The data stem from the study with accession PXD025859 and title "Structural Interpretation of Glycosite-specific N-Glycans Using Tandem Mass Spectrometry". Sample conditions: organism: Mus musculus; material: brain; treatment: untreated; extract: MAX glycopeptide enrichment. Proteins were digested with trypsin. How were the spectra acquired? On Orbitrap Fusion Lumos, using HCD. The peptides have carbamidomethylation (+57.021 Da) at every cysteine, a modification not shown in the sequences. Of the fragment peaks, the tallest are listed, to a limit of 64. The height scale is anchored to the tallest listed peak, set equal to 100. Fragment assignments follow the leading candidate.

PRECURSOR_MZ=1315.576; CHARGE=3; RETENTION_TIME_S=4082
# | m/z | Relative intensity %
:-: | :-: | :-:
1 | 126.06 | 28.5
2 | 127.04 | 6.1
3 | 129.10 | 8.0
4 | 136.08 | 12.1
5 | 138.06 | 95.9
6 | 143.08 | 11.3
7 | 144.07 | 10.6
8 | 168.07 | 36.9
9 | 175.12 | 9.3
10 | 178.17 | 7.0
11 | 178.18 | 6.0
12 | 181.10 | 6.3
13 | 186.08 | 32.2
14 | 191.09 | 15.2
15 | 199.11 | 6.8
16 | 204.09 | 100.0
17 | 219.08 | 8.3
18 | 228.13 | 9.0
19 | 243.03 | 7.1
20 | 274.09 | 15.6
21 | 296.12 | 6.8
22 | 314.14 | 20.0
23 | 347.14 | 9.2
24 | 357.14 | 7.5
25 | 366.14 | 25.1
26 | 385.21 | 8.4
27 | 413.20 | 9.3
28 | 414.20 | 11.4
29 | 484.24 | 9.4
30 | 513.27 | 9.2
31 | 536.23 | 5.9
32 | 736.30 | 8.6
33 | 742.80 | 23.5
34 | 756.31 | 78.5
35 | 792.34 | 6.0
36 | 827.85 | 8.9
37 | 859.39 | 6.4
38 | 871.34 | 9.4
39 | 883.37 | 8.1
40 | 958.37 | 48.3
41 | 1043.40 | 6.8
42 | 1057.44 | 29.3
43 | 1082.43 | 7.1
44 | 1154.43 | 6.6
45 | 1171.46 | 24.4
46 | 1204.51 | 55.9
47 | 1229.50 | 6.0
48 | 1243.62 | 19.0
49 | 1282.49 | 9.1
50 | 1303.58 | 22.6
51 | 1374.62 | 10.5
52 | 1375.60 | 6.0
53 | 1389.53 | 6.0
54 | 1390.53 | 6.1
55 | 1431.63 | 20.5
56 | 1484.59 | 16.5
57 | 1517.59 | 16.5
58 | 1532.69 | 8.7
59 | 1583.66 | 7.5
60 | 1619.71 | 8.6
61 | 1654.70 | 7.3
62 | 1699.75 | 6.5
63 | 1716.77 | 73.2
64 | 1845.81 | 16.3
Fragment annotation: 175.12 y1+, 536.23 y4+, 756.31 y6+, 871.34 y7+, 958.37 y8+, 1057.44 y9+, 1204.51 y10+, 1303.58 y11+, 1374.62 y12+, 1431.63 y13+, 1532.69 y14+, 1619.71 y15+, 1716.77 y16+, 1845.81 y17+, 219.08 b2+, 347.14 b3+, 1082.43 b10+, 1229.50 b11+, 1389.53 b12+, 1517.59 b13+, 1699.75 y16-NH3+, 191.09 a2+, 181.10 int(PT-H2O), 199.11 int(PT), 228.13 int(GAV), 296.12 int(PTD-H2O), 314.14 int(PTD), 357.14 int(PGSD), 385.21 int(DVAV), 413.20 int(PTDV), 414.20 int(PSTGA), 484.24 int(PTDVA), 513.27 int(PSTGAV), 136.08 Y immonium, 1390.53 b12+ 13C
Putative IDs:
* SMQPGSDQNHFCQPTDVAVEPSTGAVFVSDGYCNSR [0.99]
Mods: only the fixed ones; Elemental formula: C164H246N48O60S3; Theoretical neutral mass: 3943.6836 Da; Explained intensity: 52%; Bonds covered: 20 of 35; Taxon: Mus musculus; Precursor neutral mass: 3943.706 Da